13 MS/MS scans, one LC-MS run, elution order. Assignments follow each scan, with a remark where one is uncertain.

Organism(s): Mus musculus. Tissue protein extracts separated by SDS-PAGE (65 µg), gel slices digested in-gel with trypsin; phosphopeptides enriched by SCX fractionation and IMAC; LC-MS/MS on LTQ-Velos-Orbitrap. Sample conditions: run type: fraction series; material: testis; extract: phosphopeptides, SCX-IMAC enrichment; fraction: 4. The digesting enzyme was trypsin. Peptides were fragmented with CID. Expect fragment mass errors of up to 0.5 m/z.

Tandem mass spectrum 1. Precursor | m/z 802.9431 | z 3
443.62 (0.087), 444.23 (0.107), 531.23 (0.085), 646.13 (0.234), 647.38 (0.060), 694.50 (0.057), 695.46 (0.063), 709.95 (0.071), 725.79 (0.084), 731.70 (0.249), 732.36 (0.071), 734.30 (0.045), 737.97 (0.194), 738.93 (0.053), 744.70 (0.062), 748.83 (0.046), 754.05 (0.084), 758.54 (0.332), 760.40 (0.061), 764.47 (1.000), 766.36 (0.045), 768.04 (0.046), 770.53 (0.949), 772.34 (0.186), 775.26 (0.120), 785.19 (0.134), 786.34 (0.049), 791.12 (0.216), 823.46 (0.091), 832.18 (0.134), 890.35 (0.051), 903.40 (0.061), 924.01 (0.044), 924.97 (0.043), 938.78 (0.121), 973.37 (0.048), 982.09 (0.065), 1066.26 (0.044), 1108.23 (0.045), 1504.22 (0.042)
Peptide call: RQS(+79.97)S(+79.97)SSAGDS(+79.97)DGEQEDSPATR (confidence 20%) / RQS(+79.97)SS(+79.97)SAGDS(+79.97)DGEQEDSPATR (confidence 15%) / RQSS(+79.97)S(+79.97)SAGDS(+79.97)DGEQEDSPATR (confidence 15%) / RQS(+79.97)SSS(+79.97)AGDS(+79.97)DGEQEDSPATR (confidence 10%)
These differ only in where the modification sits.
Neutral mass: 2405.807 Da
Assigned peaks under the best match: precursor-98^3 770.53, y15-98^2 758.54, y6 646.13, y14^2 772.34, b15-98^2 832.18, b16^2 938.78, y7 775.26, y4 444.23, y5 531.23, y8 903.40, b17-18^2 973.37, b14-98^2 768.04, b7-98 766.36, b19^2 1066.26, b13 1504.22

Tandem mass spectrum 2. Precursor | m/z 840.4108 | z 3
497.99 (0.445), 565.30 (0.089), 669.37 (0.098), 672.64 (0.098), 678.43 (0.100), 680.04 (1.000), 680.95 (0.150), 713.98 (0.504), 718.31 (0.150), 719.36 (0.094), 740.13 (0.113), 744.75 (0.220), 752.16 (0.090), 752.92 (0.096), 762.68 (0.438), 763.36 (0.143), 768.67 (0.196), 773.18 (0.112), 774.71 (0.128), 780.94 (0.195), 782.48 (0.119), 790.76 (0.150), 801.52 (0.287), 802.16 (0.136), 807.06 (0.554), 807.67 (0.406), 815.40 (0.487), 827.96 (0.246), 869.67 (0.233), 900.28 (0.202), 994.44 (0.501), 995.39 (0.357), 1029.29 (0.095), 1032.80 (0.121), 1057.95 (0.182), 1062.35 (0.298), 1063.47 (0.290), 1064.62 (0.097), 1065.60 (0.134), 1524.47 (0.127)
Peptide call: LS(+79.97)AVS(+79.97)SRPTTPPVAPPQAVSGPNK isolated at M+1 (confidence 20%) / LS(+79.97)AVSS(+79.97)RPTTPPVAPPQAVSGPNK isolated at M+1 (confidence 20%) / LSAVS(+79.97)S(+79.97)RPTTPPVAPPQAVSGPNK isolated at M+1 (confidence 15%) / LS(+79.97)AVSSRPTT(+79.97)PPVAPPQAVSGPNK isolated at M+1 (confidence 10%)
These differ only in where the modification sits.
Neutral mass: 2518.211 Da (M+1 peak)
Assigned peaks under the best match: y14^2 680.04, precursor-98^3 807.06, b14-98^2 713.98, y10 994.44, y10^2 497.99, b15-98^2 or b14^2 762.68, y10+i 995.39, y16^2 780.94, b13-18^2 718.31, y11 1065.60, y8-18 782.48

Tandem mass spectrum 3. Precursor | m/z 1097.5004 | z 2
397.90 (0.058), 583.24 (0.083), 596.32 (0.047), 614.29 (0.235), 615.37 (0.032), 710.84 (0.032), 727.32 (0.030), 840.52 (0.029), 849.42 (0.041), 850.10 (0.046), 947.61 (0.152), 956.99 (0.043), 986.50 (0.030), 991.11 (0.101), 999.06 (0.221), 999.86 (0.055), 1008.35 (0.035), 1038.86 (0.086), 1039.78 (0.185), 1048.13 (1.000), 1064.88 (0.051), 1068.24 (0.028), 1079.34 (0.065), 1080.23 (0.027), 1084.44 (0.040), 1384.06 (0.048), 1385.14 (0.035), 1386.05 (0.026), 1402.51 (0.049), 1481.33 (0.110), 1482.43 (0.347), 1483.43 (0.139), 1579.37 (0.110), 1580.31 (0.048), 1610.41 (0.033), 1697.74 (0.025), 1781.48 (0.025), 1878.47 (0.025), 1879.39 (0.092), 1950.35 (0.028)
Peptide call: SNT(+79.97)ISKPYIS(+79.97)NTLPSDAPK isolated at M+1 (confidence 30%) / S(+79.97)NTISKPYIS(+79.97)NTLPSDAPK isolated at M+1 (confidence 30%) / SNT(+79.97)ISKPYISNT(+79.97)LPSDAPK isolated at M+1 (confidence 10%) / S(+79.97)NTISKPYISNT(+79.97)LPSDAPK isolated at M+1 (confidence 10%)
These differ only in where the modification sits.
Neutral mass: 2192.986 Da (M+1 peak)
Assigned peaks under the best match: precursor-98^2 1048.13, y13 1482.43, y6 614.29, y17-98^2 947.61, y13+i 1483.43, b13 1579.37, b5 583.24, b4-98 397.90, b13+i 1580.31, y6-18 596.32, y15^2 849.42, b9 1084.44, y6+i 615.37, b9-98 986.50, y7 727.32, y15-18^2 840.52, y15 1697.74

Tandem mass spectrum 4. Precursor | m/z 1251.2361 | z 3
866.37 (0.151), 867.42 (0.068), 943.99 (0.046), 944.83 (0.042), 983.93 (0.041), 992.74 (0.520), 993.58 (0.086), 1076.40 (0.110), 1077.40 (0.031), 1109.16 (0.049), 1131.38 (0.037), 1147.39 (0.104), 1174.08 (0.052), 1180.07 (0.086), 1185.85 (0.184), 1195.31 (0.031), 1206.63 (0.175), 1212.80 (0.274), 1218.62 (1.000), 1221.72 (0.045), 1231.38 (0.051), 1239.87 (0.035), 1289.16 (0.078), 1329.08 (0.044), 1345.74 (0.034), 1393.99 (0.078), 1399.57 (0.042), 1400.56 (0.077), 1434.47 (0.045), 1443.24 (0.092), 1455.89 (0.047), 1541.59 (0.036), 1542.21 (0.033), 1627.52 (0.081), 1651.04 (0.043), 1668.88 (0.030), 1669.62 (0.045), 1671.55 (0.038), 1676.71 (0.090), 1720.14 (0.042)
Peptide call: ITS(+79.97)VSTGNLC(+57.02)TEEQS(+79.97)PPPRPEAYPIPTQTYTR isolated at M+1 (confidence 30%) / ITSVS(+79.97)TGNLC(+57.02)TEEQS(+79.97)PPPRPEAYPIPTQTYTR isolated at M+1 (confidence 25%) / IT(+79.97)SVSTGNLC(+57.02)TEEQS(+79.97)PPPRPEAYPIPTQTYTR isolated at M+1 (confidence 10%) / ITSVST(+79.97)GNLC(+57.02)TEEQS(+79.97)PPPRPEAYPIPTQTYTR isolated at M+1 (confidence 10%)
These differ only in where the modification sits.
Neutral mass: 3750.686 Da (M+1 peak)
Assigned peaks under the best match: precursor-98^3 1218.62, y17^2 992.74, y7 866.37, y9 or y18^2 1076.40, b20-18^2 1147.39, b25^2 1443.24, y29-17^2 or y29-18^2 1676.71, b23-98^2 1289.16, y7+i 867.42, y16^2 943.99, b15-98 1669.62, b23-18^2 1329.08, y23^2 1399.57, y30-98^2 1720.14

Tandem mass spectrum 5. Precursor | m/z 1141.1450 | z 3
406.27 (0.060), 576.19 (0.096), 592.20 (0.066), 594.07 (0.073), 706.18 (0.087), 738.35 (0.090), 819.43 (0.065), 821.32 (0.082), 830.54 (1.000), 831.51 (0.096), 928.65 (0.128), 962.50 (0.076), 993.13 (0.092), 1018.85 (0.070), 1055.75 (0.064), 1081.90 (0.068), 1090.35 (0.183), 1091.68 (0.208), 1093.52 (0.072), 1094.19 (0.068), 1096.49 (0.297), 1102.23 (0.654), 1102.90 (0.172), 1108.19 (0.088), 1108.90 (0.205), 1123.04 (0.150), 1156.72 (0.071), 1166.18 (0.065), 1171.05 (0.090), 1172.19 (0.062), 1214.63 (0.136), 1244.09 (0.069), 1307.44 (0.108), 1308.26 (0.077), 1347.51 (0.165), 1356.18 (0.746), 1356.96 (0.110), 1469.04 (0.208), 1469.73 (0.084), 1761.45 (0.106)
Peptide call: ESTS(+79.97)PKPADSAC(+57.02)SS(+79.97)PVPSTGKVEAALNADAC(+57.02)R isolated at M+1 (confidence 45%) / ES(+79.97)TSPKPADSAC(+57.02)SS(+79.97)PVPSTGKVEAALNADAC(+57.02)R isolated at M+1 (confidence 15%) / ESTS(+79.97)PKPADSAC(+57.02)S(+79.97)SPVPSTGKVEAALNADAC(+57.02)R isolated at M+1 (confidence 10%) / EST(+79.97)SPKPADSAC(+57.02)SS(+79.97)PVPSTGKVEAALNADAC(+57.02)R isolated at M+1 (confidence 5%)
These differ only in where the modification sits.
Neutral mass: 3420.413 Da (M+1 peak)
Assigned peaks under the best match: y16^2 830.54, y26^2 1356.18, y28^2 1469.04, y10 1090.35, y26-17^2 or y26-18^2 1347.51, y23^2 1214.63, y18^2 928.65, y25^2 1307.44, b16 1761.45, b11^2 576.19, b9 993.13, y22^2 1171.05, y14^2 738.35, precursor-98^3 1108.19, y6 706.18, y16-18^2 821.32, b22-18^2 1156.72, y5 592.20, y7 819.43, b22^2 1166.18, y20^2 1055.75, y3 406.27

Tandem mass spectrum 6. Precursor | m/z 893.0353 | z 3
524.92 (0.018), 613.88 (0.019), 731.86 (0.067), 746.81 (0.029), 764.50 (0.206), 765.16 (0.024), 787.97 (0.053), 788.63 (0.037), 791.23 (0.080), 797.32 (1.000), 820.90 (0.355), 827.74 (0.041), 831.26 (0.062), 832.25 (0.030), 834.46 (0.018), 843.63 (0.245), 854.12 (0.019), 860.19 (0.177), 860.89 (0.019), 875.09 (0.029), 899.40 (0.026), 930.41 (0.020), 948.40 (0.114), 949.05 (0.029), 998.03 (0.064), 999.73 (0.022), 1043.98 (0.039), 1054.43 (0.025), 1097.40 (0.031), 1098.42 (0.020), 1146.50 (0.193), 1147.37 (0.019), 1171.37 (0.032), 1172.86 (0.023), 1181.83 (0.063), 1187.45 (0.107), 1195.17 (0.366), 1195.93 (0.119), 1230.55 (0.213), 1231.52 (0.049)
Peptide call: SEAPPSLVSFAVS(+79.97)S(+79.97)EGTEHGEDQR isolated at M+1 (confidence 50%) / SEAPPSLVSFAVS(+79.97)SEGT(+79.97)EHGEDQR isolated at M+1 (confidence 20%) / SEAPPSLVSFAVSS(+79.97)EGT(+79.97)EHGEDQR isolated at M+1 (confidence 10%)
These differ only in where the modification sits.
Source protein: Synaptopodin-2 (Synpo2, Q91YE8)
Protein's organism: Mus musculus
Neutral mass: 2676.084 Da (M+1 peak)
Assigned peaks under the best match: y21^3 797.32, y21^2 1195.17, y22^3 820.90, y22^2 1230.55, y20^2 1146.50, precursor-98^3 860.19, y16^2 948.40, b22^2 1187.45, y21-18^3 791.23, y17^2 998.03, y22-98^2 1181.83, y20-98^2 1097.40, y16-98^2 899.40, y18^2 1054.43

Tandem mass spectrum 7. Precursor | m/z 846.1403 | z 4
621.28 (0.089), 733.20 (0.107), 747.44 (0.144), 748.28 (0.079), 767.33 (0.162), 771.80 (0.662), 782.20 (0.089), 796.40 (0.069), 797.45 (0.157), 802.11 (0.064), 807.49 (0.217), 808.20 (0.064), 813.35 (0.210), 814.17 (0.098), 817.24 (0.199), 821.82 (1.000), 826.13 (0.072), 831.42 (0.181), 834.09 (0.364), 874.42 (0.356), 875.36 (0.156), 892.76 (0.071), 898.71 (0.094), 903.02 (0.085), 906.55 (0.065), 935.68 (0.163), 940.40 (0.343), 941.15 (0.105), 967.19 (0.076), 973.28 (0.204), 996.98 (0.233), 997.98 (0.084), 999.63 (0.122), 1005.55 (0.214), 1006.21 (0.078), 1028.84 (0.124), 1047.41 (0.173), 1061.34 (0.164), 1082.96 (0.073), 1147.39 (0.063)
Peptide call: not identified
Neutral mass: 3380.532 Da

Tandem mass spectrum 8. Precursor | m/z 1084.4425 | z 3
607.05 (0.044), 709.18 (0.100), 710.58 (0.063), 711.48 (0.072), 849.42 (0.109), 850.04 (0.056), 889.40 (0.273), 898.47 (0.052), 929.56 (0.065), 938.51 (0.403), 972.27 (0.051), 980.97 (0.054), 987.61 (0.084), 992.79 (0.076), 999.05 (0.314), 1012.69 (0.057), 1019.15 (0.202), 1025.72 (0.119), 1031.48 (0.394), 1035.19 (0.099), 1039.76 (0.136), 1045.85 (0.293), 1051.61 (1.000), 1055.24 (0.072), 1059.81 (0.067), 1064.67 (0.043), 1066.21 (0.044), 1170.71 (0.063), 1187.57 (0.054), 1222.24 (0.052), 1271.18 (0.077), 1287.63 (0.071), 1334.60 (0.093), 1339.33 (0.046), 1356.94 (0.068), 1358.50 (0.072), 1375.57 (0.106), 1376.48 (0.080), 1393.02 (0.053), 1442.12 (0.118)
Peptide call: AS(+79.97)PITNDGEDEFVPSDGLDKDEYAFS(+79.97)SGK isolated at M+1 (confidence 20%) / AS(+79.97)PITNDGEDEFVPSDGLDKDEYAFSS(+79.97)GK isolated at M+1 (confidence 15%) / ASPITNDGEDEFVPS(+79.97)DGLDKDEYAFS(+79.97)SGK isolated at M+1 (confidence 10%) / ASPITNDGEDEFVPS(+79.97)DGLDKDEYAFSS(+79.97)GK isolated at M+1 (confidence 10%)
These differ only in where the modification sits.
Neutral mass: 3250.306 Da (M+1 peak)
Assigned peaks under the best match: precursor-98^3 1051.61, y27-18^3 999.05, y16-18^2 889.40, y16-98^2 849.42, y22-98^2 1187.57, y16^2 898.47

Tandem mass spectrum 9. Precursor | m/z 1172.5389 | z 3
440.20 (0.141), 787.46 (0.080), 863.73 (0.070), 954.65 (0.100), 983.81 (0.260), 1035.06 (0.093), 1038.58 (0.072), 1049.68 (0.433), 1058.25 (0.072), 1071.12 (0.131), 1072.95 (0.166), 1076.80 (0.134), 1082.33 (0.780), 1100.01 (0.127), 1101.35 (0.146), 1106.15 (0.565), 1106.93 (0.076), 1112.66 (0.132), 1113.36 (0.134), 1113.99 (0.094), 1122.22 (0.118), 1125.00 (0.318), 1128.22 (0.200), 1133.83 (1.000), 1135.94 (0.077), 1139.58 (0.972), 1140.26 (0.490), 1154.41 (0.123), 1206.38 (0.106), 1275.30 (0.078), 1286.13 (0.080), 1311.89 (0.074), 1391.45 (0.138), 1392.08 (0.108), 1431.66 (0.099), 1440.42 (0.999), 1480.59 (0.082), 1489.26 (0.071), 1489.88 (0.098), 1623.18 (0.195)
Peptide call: AQAPTS(+79.97)PPC(+57.02)NSTPSSLLLNC(+57.02)SPSLS(+79.97)PLHPAPR isolated at M+1 (confidence 30%) / AQAPTS(+79.97)PPC(+57.02)NSTPSSLLLNC(+57.02)S(+79.97)PSLSPLHPAPR isolated at M+1 (confidence 15%)
These differ only in where the modification sits.
Neutral mass: 3514.595 Da (M+1 peak)
Assigned peaks under the best match: y26^2 1440.42, precursor-98^3 1139.58, y29^3 1082.33, y30^3 1106.15, y29-98^3 or y28^3 1049.68, y29^2 1623.18, y4 440.20, y10 1154.41, y25^2 1392.08, y22^2 1206.38, y8 or y26-18^3 954.65, y26-17^2 or y26-18^2 1431.66, y21-98^2 1113.99, y13-18 1480.59, y7 787.46, b12-17 1275.30, b28-98^2 1489.26

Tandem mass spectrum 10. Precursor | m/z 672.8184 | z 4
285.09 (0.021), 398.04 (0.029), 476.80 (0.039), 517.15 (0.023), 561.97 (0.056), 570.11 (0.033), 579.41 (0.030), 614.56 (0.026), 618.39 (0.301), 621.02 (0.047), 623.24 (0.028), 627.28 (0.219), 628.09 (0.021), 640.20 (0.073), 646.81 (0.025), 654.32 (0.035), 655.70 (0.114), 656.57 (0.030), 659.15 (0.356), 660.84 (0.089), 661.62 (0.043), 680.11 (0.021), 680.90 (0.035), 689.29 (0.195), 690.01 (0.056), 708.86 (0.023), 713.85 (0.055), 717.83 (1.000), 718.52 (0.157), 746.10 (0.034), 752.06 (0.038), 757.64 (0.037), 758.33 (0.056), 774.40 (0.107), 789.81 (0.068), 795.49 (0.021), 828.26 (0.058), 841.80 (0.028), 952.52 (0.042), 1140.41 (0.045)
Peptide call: GLNLDGTPALSTLGGFS(+79.97)PASKPSS(+79.97)PR isolated at M+1 (confidence 60%) / GLNLDGTPALSTLGGFS(+79.97)PASKPS(+79.97)SPR isolated at M+1 (confidence 15%) / GLNLDGTPALSTLGGFSPAS(+79.97)KPSS(+79.97)PR isolated at M+1 (confidence 10%)
These differ only in where the modification sits.
Source protein: Cyclin-L1 (Ccnl1, Q52KE7)
Protein's organism: Mus musculus
Neutral mass: 2687.244 Da (M+1 peak)
Assigned peaks under the best match: y13^2 717.83, b13-18^2 618.39, b13^2 627.28, y12^2 689.29, b14^2 655.70, y14^2 774.40, y11^2 660.84, b12 1140.41, b10 952.52, b7-17 654.32, b6 570.11, b4 398.04, y5 623.24, b3 285.09

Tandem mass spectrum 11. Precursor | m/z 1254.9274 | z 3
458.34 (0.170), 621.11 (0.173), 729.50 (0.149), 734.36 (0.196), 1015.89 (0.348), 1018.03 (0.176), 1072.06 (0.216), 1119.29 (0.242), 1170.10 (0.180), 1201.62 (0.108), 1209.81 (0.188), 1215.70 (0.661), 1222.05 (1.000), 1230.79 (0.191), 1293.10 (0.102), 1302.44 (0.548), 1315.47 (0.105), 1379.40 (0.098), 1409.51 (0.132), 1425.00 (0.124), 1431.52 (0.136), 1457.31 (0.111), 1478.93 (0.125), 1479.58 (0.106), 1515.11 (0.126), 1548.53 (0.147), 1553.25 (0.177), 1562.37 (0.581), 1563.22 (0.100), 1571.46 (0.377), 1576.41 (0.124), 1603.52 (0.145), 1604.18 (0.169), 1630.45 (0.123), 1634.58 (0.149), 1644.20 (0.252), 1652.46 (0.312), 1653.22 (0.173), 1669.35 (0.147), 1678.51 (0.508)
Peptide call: SAFTPATATGSS(+79.97)PS(+79.97)PVLGQGEKVEGLQAQALYPWR isolated at M+1 (confidence 75%)
Neutral mass: 3761.760 Da (M+1 peak)
Assigned peaks: precursor-98^3 1222.05, b31-18^2 1562.37, y11 or y23^2 1302.44, y31^2 1678.51, b31^2 1571.46, y18^2 1015.89, b33-98^2 or b32^2 1652.46, b32-17^2 or b32-18^2 1644.20, y31^3 1119.29, y19^2 1072.06, y5 734.36, b24^2 1230.79, y21^2 1170.10, y4 621.11, y3 458.34, b32-98^2 1604.18, b17-98 1634.58, y31-18^2 1669.35, y12 1431.52, b30^2 1515.11, b29^2 1478.93, b26^2 1315.47, y23-18^2 1293.10, b27^2 1379.40

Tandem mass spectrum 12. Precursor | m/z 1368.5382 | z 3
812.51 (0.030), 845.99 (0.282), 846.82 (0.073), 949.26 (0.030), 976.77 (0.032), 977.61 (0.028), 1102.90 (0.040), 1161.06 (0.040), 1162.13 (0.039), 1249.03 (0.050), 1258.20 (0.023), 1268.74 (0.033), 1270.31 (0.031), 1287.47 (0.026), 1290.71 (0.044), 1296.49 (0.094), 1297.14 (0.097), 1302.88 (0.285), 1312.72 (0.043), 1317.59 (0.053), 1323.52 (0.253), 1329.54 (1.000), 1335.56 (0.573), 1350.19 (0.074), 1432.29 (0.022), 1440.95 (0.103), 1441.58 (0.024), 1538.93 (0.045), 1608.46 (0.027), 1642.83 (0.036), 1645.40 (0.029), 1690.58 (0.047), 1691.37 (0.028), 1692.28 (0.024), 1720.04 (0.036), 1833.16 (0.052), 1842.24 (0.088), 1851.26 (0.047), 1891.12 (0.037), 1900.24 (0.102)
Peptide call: no reliable match
Neutral mass: 4102.593 Da

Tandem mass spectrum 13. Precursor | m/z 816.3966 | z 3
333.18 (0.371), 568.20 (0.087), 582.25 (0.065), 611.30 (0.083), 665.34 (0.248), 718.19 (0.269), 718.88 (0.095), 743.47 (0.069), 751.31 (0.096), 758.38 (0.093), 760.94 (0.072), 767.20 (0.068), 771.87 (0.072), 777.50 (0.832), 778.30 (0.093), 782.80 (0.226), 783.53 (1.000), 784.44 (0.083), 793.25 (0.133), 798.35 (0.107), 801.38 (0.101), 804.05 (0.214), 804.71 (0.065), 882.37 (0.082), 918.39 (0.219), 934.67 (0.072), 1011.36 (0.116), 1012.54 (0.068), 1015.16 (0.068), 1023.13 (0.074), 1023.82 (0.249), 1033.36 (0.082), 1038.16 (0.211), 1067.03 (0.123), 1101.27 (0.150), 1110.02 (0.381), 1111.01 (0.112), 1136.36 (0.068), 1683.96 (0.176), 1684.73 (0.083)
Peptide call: LSLSPISLAESWENSS(+79.97)PPPQAR isolated at M+1 (confidence 60%) / LSLSPISLAESWENS(+79.97)SPPPQAR isolated at M+1 (confidence 20%) / LSLSPISLAES(+79.97)WENSSPPPQAR isolated at M+1 (confidence 5%)
These differ only in where the modification sits.
Source protein: Predicted gene 7694 (Gm7694, J3QNH8)
Protein's organism: Mus musculus
Neutral mass: 2446.168 Da (M+1 peak)
Assigned peaks under the best match: precursor-98^3 783.53, y6^2 333.18, y12^2 718.19, y18^2 1023.82, y6 665.34, y13^2 782.80, y16^2 918.39, b20^2 1101.27, b8-18 793.25, y19^2 1067.03, b10 1011.36, y5 568.20, b6 611.30, y9 1033.36, b9 882.37, b10+i 1012.54, b21^2 1136.36, y10^2 582.25